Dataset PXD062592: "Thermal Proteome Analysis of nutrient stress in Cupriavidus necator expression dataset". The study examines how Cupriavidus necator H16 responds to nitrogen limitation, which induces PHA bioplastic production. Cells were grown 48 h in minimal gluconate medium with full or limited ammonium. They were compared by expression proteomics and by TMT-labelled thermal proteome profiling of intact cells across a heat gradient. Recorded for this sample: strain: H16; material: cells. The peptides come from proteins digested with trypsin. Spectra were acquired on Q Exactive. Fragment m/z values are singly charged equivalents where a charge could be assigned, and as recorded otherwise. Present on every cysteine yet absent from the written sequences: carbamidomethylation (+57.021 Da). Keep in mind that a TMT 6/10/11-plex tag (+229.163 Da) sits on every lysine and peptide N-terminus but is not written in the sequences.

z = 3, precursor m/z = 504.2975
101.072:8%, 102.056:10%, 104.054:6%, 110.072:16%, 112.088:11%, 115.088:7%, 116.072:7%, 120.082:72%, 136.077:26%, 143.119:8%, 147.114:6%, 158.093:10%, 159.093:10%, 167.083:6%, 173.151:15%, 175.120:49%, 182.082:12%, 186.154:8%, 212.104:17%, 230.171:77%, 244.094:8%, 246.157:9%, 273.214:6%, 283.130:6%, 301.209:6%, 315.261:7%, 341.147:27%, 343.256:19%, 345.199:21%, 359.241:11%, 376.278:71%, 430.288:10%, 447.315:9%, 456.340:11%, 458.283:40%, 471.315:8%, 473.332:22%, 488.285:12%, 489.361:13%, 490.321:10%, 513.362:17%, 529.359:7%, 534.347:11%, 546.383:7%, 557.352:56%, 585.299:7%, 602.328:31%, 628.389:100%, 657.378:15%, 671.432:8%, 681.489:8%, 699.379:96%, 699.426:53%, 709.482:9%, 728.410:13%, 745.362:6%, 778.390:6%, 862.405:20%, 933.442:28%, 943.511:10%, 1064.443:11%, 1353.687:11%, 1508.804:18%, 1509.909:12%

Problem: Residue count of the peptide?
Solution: The peptide has 12 residues.

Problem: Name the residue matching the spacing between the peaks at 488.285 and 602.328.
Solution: Difference 114.043, in line with asparagine (N) (residue mass 114.043).

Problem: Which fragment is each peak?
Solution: 102.056 = imm E, 112.088 = imm R-NH3, 158.093 = y1-NH3, 175.120 = y1, 212.104 = internal-PN, 230.171 = whole tag, 244.094 = internal-NE, 246.157 = y2, 341.147 = internal-PNE, 345.199 = b1, 359.241 = y3, 430.288 = a2, 458.283 = b2, 488.285 = y4, 529.359 = a3, 557.352 = b3, 585.299 = y5-NH3, 602.328 = y5, 628.389 = b4, 671.432 = a5, 699.379 = y6, 699.426 = b5

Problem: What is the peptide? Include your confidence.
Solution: DLVAAIPNEIAR, probability 0.99

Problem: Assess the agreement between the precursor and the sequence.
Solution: Error in ppm: -0.7 (calculated m/z 504.2979).